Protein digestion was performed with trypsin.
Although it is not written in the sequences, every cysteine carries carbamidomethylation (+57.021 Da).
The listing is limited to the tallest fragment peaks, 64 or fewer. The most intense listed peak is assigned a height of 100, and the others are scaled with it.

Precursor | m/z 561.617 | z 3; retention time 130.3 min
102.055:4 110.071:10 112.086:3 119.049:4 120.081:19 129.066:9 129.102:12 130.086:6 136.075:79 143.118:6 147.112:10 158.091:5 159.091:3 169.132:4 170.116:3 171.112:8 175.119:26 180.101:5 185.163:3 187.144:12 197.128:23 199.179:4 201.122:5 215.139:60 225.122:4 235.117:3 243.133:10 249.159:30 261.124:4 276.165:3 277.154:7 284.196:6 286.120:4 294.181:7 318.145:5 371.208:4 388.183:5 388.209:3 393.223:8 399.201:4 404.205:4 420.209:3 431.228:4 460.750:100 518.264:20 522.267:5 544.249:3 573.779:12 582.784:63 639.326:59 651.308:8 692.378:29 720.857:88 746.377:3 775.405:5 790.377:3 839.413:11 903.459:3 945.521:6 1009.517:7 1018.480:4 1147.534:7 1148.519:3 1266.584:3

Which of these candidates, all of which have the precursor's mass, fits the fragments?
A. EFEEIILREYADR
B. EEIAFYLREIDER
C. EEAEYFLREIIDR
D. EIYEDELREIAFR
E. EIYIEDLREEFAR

E
b and y ions that find a matching peak: 1 for A, 1 for B, 1 for C, 5 for D and 11 for E.

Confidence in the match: 99%
Marked peaks: {"y7++": 460.750, "y11++": 720.857, "imm. Y": 136.075, "y9++": 582.784, "a2": 215.139, "y10++": 639.326, "int(IY-CO)": 249.159, "y1": 175.119, "y8++": 518.264, "imm. F": 120.081, "y9-H2O++": 573.779, "b2": 243.133, "y3": 393.223, "y5": 651.308, "int(IY)": 277.154, "y9-NH3": 1147.534, "y4": 522.267, "y1-NH3": 158.091, "b3-H2O": 388.183, "a1": 102.055, "y6++": 404.205, "b2-H2O": 225.122, "imm. R-NH3": 112.086, "y7-NH3": 903.459, "y6-NH3": 790.377}
Further peaks fit a co-eluting peptide: IGIM[Oxidation]PGMIFK, 2+, precursor 561.81. Ions: y1 147.112, b2 171.112, b3 284.196, y2 294.181, b4 431.228, y6 692.378, y7 839.413, y9 1009.517